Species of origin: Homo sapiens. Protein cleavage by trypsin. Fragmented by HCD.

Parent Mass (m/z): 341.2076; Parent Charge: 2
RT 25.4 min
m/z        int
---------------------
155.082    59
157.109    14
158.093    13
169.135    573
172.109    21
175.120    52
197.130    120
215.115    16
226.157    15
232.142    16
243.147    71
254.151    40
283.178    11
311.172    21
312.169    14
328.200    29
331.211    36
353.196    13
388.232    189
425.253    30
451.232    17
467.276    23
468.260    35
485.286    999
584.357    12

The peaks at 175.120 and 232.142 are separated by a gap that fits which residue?
That is a gap of 57.022, so it matches glycine (G) (residue mass 57.021).

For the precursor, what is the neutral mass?
It comes to 680.401 Da, via (m/z − 1.00728) × 2.

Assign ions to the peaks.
{"y(1) +R": 175.120, "y(2) +G": 232.142, "y(3) +V": 331.211, "y(4) +G": 388.232, "y(5) +P": 485.286, "y(5)++": 243.147, "y(6) +V": 584.357, "b(2) +PV": 197.130, "y(1)-H2O": 157.109, "y(1)-NH3": 158.093, "y(2)-NH3": 215.115, "y(5)-NH3": 468.260, "a(2)": 169.135, "internal PG": 155.082, "internal VPG": 254.151, "internal PGVG": 311.172}

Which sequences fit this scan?
* PVPGVGR	99%

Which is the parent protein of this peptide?
Unconventional myosin-If (MYO1F, O00160), residues 1028 to 1034.

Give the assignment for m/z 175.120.
The signal at m/z 175.120 corresponds to y(1), namely the last residue (R), charge 1+.